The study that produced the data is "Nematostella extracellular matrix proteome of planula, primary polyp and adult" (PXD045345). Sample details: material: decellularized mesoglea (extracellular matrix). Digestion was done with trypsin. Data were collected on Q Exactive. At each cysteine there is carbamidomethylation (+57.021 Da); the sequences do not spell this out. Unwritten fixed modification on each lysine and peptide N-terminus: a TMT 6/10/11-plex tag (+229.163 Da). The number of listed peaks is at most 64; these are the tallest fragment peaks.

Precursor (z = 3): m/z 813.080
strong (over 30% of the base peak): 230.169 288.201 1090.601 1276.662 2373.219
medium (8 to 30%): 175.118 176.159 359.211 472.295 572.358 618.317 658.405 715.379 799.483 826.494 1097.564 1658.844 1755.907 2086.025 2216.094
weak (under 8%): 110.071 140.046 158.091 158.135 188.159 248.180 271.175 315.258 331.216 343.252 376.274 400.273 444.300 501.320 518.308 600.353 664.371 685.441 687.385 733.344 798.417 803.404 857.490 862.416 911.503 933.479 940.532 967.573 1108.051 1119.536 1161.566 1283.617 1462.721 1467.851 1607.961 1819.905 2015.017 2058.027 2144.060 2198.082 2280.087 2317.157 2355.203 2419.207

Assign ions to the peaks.
y1 +R	175.118
y2 +I	288.201
y6	618.317
y7 +D	733.344
y8 +K	1090.601
y10 +AD	1276.662
y12 +AD	1462.721
b1 +E	359.211
b2 +I	472.295
b3 +Q	600.353
b4 +D	715.379
b5 +M[Oxidation]	862.416
b8 +IAD	1161.566
b12	1819.905
y1-17	158.091
y2-17	271.175
y14-64	1658.844
y17-64	2015.017
b5-64	798.417
b6-64	911.503
b8-64	1097.564
b10-64	1283.617
b12-64	1755.907
b16-64	2086.025
a1	331.216
a2	444.300
a3	572.358
a4	687.385
intact tag	230.169

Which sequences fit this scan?
EIQDM[Oxidation]IADADKDGSGEIR 0.99